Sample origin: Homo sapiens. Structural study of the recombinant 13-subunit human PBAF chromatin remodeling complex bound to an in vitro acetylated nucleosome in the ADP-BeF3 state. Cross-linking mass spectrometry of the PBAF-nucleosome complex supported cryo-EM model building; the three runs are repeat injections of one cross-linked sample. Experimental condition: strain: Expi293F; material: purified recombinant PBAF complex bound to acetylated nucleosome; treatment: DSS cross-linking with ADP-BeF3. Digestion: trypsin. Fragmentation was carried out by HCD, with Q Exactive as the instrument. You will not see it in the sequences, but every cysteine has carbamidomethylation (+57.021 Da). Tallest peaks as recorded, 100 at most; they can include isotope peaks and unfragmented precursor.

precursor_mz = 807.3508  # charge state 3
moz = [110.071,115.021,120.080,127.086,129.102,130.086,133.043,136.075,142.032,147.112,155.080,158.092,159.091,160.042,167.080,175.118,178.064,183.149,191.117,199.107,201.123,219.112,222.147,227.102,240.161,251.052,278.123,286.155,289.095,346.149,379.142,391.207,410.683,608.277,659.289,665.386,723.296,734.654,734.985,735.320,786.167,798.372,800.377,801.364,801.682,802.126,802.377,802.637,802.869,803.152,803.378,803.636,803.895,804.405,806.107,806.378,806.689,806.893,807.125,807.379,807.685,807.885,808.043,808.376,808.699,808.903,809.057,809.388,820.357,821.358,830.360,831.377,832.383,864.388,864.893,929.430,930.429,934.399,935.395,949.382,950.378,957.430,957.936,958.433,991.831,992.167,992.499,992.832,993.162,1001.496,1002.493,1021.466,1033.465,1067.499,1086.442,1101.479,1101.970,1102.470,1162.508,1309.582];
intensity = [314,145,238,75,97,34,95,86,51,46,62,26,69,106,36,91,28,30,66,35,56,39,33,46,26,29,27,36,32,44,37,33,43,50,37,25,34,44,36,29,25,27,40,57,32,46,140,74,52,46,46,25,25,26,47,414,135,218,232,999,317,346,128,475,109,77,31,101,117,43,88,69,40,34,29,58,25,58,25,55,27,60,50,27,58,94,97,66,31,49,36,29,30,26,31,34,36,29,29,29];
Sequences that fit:
  FACQWLN(-nh3)AHFEVNPDCSVSR (confidence 70%)
Precursor neutral mass: 2419.031 Da
Peaks accounted for:
110.071  immonium H
120.080  immonium F
133.043  immonium C(cam)
158.092  y1-NH3
159.091  immonium W
175.118  y1
191.117  a2
219.112  b2
379.142  b3
410.683  y7++
608.277  y5
723.296  y6
734.654  y18+++
734.985  y18+++ M+1
735.320  y18+++ M+2
801.682  precursor-NH3+++
820.357  y7
821.358  y7 M+1
864.388  y15++
864.893  y15++ M+1
934.399  y8
935.395  y8 M+1
957.430  y16++
957.936  y16++ M+1
958.433  y16++ M+2
1021.466  y17++
1033.465  y9
1101.479  y18++
1162.508  y10
1309.582  y11